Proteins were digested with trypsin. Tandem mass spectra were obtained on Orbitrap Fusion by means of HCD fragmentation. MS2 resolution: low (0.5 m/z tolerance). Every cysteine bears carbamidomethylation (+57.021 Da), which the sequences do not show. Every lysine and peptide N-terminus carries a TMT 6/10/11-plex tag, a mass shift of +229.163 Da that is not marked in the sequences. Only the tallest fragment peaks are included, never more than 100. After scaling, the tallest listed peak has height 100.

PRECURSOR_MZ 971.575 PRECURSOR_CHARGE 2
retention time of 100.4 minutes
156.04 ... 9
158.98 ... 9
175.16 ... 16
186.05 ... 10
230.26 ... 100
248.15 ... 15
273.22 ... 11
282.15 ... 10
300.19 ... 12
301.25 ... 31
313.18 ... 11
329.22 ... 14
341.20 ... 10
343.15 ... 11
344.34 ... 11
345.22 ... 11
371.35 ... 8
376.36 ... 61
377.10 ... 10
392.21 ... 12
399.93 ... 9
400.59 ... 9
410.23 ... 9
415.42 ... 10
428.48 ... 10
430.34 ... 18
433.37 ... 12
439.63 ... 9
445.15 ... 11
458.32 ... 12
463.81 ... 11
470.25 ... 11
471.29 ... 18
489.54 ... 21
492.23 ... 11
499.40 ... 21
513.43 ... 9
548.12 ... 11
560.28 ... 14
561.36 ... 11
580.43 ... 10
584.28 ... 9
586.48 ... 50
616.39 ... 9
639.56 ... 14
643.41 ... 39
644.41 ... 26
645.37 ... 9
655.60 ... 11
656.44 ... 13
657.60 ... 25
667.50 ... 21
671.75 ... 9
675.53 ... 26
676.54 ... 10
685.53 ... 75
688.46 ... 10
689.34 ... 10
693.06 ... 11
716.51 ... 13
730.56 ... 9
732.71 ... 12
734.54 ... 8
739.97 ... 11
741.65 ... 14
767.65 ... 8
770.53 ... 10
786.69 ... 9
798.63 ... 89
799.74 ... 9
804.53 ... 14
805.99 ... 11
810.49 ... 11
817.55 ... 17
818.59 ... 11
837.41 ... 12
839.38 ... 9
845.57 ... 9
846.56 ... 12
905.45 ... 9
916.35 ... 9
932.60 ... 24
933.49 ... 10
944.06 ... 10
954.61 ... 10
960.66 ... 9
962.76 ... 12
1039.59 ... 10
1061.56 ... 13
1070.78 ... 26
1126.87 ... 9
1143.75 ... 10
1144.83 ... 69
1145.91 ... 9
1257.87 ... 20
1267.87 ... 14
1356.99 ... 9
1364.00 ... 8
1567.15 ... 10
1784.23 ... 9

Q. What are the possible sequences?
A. PTASVIPSGVEWIK
Estimated confidence: 99%

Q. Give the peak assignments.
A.
798.63  b(6)
685.53  b(5)
1144.83  y(8)
376.36  y(1)
586.48  b(4)
675.53  y(3)
657.60  a(5) or y(3)-H2O
489.54  y(2)
499.40  b(3)
667.50  b(5)-H2O
1257.87  y(9)
804.53  y(4)
1267.87  b(11)
962.76  precursor-H2O++
428.48  b(2)
770.53  a(6)
1039.59  b(9)
676.54  y(3) isotope
1145.91  y(8) isotope
799.74  b(6) isotope
1356.99  y(10)
960.66  y(6)